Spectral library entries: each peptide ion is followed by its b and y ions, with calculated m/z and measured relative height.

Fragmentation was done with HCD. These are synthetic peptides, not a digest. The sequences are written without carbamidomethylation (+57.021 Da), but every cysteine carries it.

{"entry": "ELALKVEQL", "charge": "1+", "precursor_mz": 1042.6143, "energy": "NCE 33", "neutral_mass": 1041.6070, "mz": [243.134, 314.171, 427.255, 555.350, 616.366, 654.419, 729.451, 783.461], "relInt": [35, 100, 26, 10, 23, 59, 10, 30], "ann": ["b2", "b3", "b4", "b5", "y5", "b6", "y6", "b7"]}

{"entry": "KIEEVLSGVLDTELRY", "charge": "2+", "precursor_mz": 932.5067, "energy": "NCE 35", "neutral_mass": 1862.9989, "mz": [182.081, 242.186, 338.182, 371.229, 451.266, 500.271, 580.309, 599.340, 681.357, 712.424, 796.384, 799.456, 841.970, 856.477, 909.468, 955.546, 1008.536, 1065.557, 1068.630, 1152.589, 1183.657, 1265.674, 1364.742, 1493.785, 1622.827], "relInt": [7, 24, 21, 25, 55, 24, 9, 40, 87, 24, 23, 11, 2, 6, 34, 9, 14, 59, 3, 100, 4, 76, 23, 7, 2], "ann": ["y1", "b2", "y2", "b3", "y3", "b4", "y4", "b5", "y5", "b6", "y6", "b7", "b15++", "b8", "y7", "b9", "y8", "y9", "b10", "y10", "b11", "y11", "y12", "y13", "y14"]}

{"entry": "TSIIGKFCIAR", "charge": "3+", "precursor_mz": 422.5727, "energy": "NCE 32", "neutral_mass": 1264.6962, "mz": [175.119, 189.087, 246.156, 260.139, 302.171, 333.673, 359.240, 397.721, 426.231, 482.773, 519.271, 539.315, 582.832, 666.339, 794.434, 851.456, 964.540], "relInt": [11, 22, 8, 1, 2, 2, 11, 25, 66, 51, 39, 7, 5, 100, 10, 77, 14], "ann": ["y1", "b2", "y2", "y4++", "b3", "y5++", "y3", "y6++", "y7++", "y8++", "y4", "y9++", "y10++", "y5", "y6", "y7", "y8"]}

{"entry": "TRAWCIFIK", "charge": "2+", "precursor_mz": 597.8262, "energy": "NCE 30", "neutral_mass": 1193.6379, "mz": [147.113, 258.156, 260.197, 338.155, 394.697, 407.265, 468.231, 515.273, 520.349, 524.773, 675.303, 680.380, 788.387, 866.459, 935.456, 937.496, 1048.540], "relInt": [52, 4, 37, 21, 16, 17, 12, 4, 1, 2, 25, 4, 69, 4, 100, 9, 45], "ann": ["y1", "b2", "y2", "b5++", "b6++", "y3", "b7++", "b4", "y4", "b8++", "b5", "y5", "b6", "y6", "b7", "y7", "b8"]}